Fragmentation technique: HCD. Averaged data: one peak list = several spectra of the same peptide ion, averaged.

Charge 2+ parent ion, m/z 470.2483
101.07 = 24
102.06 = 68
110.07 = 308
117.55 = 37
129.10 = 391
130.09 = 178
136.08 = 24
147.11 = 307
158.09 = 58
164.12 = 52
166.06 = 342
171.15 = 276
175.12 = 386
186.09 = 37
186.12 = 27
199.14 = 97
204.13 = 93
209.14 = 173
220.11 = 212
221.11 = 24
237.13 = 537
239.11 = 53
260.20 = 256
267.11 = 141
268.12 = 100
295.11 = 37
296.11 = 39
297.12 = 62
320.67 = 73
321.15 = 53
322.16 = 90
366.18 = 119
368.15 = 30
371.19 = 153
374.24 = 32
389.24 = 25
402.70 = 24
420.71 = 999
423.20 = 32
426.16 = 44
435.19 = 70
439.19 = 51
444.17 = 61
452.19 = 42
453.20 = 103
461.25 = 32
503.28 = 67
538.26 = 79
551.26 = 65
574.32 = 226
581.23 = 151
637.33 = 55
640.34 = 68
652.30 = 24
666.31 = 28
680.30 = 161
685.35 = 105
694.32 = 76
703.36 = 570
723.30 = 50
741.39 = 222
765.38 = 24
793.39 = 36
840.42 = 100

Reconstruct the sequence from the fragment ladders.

Charge 2+ and m/z 470.2483 put the neutral mass of the precursor at 938.482 Da.

Start at 19.018 (water plus a proton) and follow the y series from the C-terminus:
y1 147.11: +128.09 = K
y2 260.20: +113.09 = L/I
y3 389.24: +129.04 = E
y5 574.32: +185.08 = possibly A + N, or G + Q (order not shown)
y6 703.36: +129.04 = E
y7 840.42: +137.06 = H
From the final y ion to the whole peptide (MH+): 99.07 = V

Reading from the N-terminal end, the b series starts at a proton (1.007):
b2 237.13: +236.12 = possibly H + V (order not shown)
b3 366.18: +129.05 = E
b4 423.20: +57.02 = G
b5 551.26: +128.06 = Q
b6 680.30: +129.04 = E
b7 793.39: +113.09 = L/I
Spacing between the final b ion and MH+ minus water: 128.09 = K

The match is VHEGQELK (calculated mass 938.482 Da). Note that the steps do not separate L from I.

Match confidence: very high, 99%
Ion assignments: 147.11 -> y1, 260.20 -> y2, 389.24 -> y3, 574.32 -> y5, 703.36 -> y6, 840.42 -> y7, 420.71 -> y7^2, 237.13 -> b2, 366.18 -> b3, 423.20 -> b4, 551.26 -> b5, 680.30 -> b6, 793.39 -> b7, 129.10 -> y1-18, 130.09 -> y1-17, 685.35 -> y6-18, 209.14 -> a2, 652.30 -> a6, 158.09 -> internal GQ-28, 186.09 -> internal GQ, 239.11 -> internal HE-28, 267.11 -> internal HE, 371.19 -> internal QEL, 444.17 -> internal EGQE, 452.19 -> internal HEGQ, 101.07 -> immonium Q, 102.06 -> immonium E, 110.07 -> immonium H